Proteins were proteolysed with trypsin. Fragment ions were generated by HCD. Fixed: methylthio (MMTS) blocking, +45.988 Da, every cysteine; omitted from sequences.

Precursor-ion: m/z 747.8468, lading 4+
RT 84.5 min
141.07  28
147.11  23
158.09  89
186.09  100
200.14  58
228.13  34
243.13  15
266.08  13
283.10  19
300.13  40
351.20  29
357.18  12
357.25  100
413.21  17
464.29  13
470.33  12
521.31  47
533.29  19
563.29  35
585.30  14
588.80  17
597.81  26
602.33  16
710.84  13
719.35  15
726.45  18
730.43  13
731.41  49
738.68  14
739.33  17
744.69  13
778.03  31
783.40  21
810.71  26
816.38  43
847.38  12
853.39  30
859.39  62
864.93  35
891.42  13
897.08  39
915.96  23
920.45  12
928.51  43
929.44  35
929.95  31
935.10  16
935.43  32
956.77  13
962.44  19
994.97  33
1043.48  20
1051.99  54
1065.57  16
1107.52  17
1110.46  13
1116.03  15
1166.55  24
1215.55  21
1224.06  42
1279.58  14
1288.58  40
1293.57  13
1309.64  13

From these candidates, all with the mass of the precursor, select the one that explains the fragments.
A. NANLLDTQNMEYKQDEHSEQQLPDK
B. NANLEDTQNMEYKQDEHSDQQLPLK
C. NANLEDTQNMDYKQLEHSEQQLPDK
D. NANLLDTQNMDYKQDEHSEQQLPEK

(B)

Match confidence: 99%
Fragment matches:
  147.11 y1+
  158.09 a2+
  186.09 b2+
  200.14 internal NL-CO
  228.13 internal NL
  243.13 internal LE
  283.10 b3-NH3+
  300.13 b3+
  357.18 internal NLE
  357.25 y3+
  413.21 b4+
  470.33 y4+
  533.29 y9++
  588.80 y10-H2O++
  597.81 y10++
  710.84 y12-NH3++
  719.35 y12++
  726.45 y6+
  778.03 y19+++
  783.40 y13++
  816.38 y20+++
  859.39 y21+++
  864.93 y14++
  897.08 y22+++
  920.45 y15-H2O++
  928.51 y8+
  935.10 y23+++
  935.43 y23+++ 13C
  994.97 y16++
  1043.48 y17-NH3++
  1051.99 y17++
  1065.57 y9+
  1107.52 y18-NH3++
  1116.03 y18++
  1166.55 y19++
  1215.55 y20-NH3++
  1224.06 y20++
  1279.58 y21-H2O++
  1288.58 y21++
  1309.64 y11+